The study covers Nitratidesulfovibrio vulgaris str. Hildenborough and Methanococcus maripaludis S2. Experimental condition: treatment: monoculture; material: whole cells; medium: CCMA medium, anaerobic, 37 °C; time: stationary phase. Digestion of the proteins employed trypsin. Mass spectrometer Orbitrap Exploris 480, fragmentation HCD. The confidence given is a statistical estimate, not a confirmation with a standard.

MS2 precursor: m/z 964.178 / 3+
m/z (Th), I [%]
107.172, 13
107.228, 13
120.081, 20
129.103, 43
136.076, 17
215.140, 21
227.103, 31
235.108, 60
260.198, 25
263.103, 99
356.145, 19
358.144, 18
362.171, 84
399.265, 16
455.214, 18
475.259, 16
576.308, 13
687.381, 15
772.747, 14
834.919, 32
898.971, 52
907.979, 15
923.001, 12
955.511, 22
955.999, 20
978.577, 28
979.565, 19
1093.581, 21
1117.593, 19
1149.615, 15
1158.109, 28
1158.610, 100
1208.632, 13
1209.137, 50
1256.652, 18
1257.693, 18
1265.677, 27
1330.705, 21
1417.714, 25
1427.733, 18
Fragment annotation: 260.198 -> y(2)+ +IK | 978.577 -> y(8)+ | 1093.581 -> y(9)+ +N[+0.9840] | 1256.652 -> y(10)+ +Y | 923.001 -> y(16)++ | 1158.109 -> y(20)++ | 1208.632 -> y(21)++ +T | 263.103 -> b(2)+ +DF | 362.171 -> b(3)+ +V | 475.259 -> b(4)+ +I | 576.308 -> b(5)+ +T | 129.103 -> y(1)-H2O+ | 235.108 -> a(2)+ | 215.140 -> internal-IT | 227.103 -> internal-PE | 358.144 -> internal-PEM | 120.081 -> imm(F) | 136.076 -> imm(Y)
Peptide call: DFVITPEMIGLTFGIYN[+0.9840]GKEFKEIK
Probability correct: 85%
Runners-up: none
Mods: deamidation on N17
Calculated monoisotopic mass: 2889.4874 Da
Explained intensity: 50%
Bonds covered: 9 of 24
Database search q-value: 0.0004
Taxon: Methanococcus maripaludis
Order not fixed by the main ion series: D1-F2, P6-I9, G10-I15, G18-E23, I24-K25